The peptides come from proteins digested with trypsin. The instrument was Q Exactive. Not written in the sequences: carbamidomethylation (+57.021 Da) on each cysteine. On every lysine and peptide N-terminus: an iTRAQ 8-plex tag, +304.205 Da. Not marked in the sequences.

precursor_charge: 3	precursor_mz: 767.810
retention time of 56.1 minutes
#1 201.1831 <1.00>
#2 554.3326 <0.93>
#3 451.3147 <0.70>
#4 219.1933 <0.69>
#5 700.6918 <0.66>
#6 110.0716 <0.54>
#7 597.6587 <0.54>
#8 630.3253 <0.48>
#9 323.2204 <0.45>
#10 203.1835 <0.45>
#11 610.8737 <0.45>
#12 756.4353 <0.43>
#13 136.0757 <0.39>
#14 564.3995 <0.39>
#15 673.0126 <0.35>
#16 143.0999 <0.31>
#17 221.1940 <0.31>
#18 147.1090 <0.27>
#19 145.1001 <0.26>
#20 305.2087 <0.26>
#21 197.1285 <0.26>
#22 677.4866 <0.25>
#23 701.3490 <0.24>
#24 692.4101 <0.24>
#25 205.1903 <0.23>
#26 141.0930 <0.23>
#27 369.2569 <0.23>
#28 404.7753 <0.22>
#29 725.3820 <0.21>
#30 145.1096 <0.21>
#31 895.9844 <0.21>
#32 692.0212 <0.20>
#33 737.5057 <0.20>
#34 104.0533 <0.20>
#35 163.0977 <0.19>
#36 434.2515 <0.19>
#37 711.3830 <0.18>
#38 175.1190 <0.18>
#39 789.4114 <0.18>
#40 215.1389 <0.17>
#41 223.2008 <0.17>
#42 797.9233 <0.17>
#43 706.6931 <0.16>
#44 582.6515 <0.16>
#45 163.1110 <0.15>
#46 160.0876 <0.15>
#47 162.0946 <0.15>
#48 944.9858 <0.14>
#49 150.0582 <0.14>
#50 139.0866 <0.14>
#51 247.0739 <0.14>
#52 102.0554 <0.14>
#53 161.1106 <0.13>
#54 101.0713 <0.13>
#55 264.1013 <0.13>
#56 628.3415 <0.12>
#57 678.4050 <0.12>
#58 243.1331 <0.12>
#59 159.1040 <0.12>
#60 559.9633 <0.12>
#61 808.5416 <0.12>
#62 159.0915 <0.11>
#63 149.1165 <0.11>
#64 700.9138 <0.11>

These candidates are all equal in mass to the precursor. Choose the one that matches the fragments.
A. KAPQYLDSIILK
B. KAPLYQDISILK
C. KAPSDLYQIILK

Candidate C.

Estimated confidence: very high
Labelled peaks:
- 101.07: Imm-Q
- 136.08: Imm-Y
- 305.21: tag ion
- 369.26: b1²⁺
- 404.78: b2²⁺
- 451.31: y1
- 554.33: b5²⁺
- 564.40: y2
- 610.87: b6²⁺
- 677.49: y3
- 692.41: b7²⁺
- 737.51: b1
- 756.44: b8²⁺
- 808.54: b2